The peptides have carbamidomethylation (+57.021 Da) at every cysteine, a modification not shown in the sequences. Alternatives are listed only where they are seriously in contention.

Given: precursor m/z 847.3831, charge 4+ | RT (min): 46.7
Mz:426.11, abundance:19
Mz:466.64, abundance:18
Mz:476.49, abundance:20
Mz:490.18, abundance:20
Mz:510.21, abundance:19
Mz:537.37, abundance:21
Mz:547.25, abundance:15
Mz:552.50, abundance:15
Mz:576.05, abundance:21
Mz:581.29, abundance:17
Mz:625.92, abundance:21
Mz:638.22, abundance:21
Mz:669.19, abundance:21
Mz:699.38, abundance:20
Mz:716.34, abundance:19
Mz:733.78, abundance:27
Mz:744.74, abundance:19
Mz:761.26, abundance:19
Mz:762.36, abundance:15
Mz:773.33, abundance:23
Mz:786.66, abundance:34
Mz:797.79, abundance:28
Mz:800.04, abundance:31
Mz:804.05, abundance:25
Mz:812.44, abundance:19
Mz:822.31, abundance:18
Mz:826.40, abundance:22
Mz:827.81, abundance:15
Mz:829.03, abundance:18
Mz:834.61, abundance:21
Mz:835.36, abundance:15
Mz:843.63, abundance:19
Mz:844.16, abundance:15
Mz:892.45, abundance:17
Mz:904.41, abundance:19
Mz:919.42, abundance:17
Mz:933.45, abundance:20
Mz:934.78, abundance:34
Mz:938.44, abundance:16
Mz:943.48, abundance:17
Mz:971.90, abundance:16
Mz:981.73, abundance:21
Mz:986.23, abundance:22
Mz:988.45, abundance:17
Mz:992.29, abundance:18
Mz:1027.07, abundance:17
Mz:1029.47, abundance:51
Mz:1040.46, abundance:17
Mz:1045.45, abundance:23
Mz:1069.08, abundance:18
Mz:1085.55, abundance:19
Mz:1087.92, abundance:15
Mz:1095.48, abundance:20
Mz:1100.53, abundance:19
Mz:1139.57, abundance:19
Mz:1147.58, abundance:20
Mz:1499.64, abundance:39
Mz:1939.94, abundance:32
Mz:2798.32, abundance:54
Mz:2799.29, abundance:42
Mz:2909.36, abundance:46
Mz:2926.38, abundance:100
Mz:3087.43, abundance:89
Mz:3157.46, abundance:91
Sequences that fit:
* DNACQDYLAHLDGFNIEWLAHDEQAVDAR, 60%
Interpreted peaks:
Mz:426.11, abundance:19, label:?
Mz:466.64, abundance:18, label:?
Mz:476.49, abundance:20, label:?
Mz:490.18, abundance:20, label:?
Mz:510.21, abundance:19, label:?
Mz:537.37, abundance:21, label:?
Mz:547.25, abundance:15, label:?
Mz:552.50, abundance:15, label:?
Mz:576.05, abundance:21, label:?
Mz:581.29, abundance:17, label:?
Mz:625.92, abundance:21, label:?
Mz:638.22, abundance:21, label:?
Mz:669.19, abundance:21, label:?
Mz:699.38, abundance:20, label:?
Mz:716.34, abundance:19, label:?
Mz:733.78, abundance:27, label:?
Mz:744.74, abundance:19, label:?
Mz:761.26, abundance:19, label:?
Mz:762.36, abundance:15, label:?
Mz:773.33, abundance:23, label:?
Mz:786.66, abundance:34, label:?
Mz:797.79, abundance:28, label:?
Mz:800.04, abundance:31, label:?
Mz:804.05, abundance:25, label:?
Mz:812.44, abundance:19, label:?
Mz:822.31, abundance:18, label:?
Mz:826.40, abundance:22, label:?
Mz:827.81, abundance:15, label:?
Mz:829.03, abundance:18, label:?
Mz:834.61, abundance:21, label:?
Mz:835.36, abundance:15, label:?
Mz:843.63, abundance:19, label:?
Mz:844.16, abundance:15, label:?
Mz:892.45, abundance:17, label:?
Mz:904.41, abundance:19, label:?
Mz:919.42, abundance:17, label:?
Mz:933.45, abundance:20, label:y24 3+
Mz:934.78, abundance:34, label:?
Mz:938.44, abundance:16, label:?
Mz:943.48, abundance:17, label:?
Mz:971.90, abundance:16, label:?
Mz:981.73, abundance:21, label:?
Mz:986.23, abundance:22, label:?
Mz:988.45, abundance:17, label:?
Mz:992.29, abundance:18, label:?
Mz:1027.07, abundance:17, label:?
Mz:1029.47, abundance:51, label:y26 3+
Mz:1040.46, abundance:17, label:?
Mz:1045.45, abundance:23, label:?
Mz:1069.08, abundance:18, label:?
Mz:1085.55, abundance:19, label:?
Mz:1087.92, abundance:15, label:?
Mz:1095.48, abundance:20, label:?
Mz:1100.53, abundance:19, label:?
Mz:1139.57, abundance:19, label:?
Mz:1147.58, abundance:20, label:?
Mz:1499.64, abundance:39, label:?
Mz:1939.94, abundance:32, label:?
Mz:2798.32, abundance:54, label:y24
Mz:2799.29, abundance:42, label:?
Mz:2909.36, abundance:46, label:y25-NH3
Mz:2926.38, abundance:100, label:y25
Mz:3087.43, abundance:89, label:?
Mz:3157.46, abundance:91, label:y27

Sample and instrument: Species listed for the study: Saccharomyces cerevisiae and Escherichia coli str. K-12 substr. W3110. The sample: extract: newly synthesised protein eluate (amino acid-blocked streptavidin beads). Proteins were digested with trypsin. The spectra were recorded on Bruker Daltonics timsTOF series.